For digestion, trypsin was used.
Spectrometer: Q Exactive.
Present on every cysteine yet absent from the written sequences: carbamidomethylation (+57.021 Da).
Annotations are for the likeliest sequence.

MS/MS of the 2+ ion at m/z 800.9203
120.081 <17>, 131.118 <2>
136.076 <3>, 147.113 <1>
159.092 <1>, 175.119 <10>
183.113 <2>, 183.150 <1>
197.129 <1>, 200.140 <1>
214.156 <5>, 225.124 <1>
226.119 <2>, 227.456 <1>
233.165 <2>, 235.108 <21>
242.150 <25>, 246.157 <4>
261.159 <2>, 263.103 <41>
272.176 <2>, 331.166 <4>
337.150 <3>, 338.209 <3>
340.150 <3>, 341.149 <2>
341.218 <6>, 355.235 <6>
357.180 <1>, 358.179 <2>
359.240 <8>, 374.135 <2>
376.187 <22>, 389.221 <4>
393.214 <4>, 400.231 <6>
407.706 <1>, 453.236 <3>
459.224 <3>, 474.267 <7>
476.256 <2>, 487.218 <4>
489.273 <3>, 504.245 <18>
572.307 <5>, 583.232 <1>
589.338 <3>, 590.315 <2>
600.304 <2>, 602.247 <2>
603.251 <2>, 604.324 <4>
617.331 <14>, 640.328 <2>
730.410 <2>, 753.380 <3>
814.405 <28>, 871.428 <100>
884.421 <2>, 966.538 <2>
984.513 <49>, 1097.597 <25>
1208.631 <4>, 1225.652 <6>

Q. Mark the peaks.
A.
- 175.12: y1
- 246.16: y2
- 359.24: y3
- 474.27: y4
- 814.41: y7
- 407.71: y7++
- 871.43: y8
- 984.51: y9
- 1097.60: y10
- 1225.65: y11
- 263.10: b2
- 376.19: b3
- 504.25: b4
- 617.33: b5
- 730.41: b6
- 1208.63: y11-NH3
- 604.32: y11-H2O++
- 358.18: b3-H2O
- 487.22: b4-NH3
- 600.30: b5-NH3
- 235.11: a2
- 589.34: a5
- 214.16: internal-LQ-CO
- 226.12: internal-PQ
- 233.17: internal-FL-CO
- 242.15: internal-LQ
- 261.16: internal-FL
- 355.24: internal-LQL
- 389.22: internal-FLQ
- 120.08: imm(F)

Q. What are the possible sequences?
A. DFLQLLGPQDDIAR - secure, 99%

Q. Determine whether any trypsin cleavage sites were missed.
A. There are none.

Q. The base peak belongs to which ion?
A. That's y8 at m/z 871.428, in other words the last 8 residues (GPQDDIAR), charge 1+.

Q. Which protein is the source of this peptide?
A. L-threonine dehydratase (ilvA, A1AZB5), residues 345 to 358.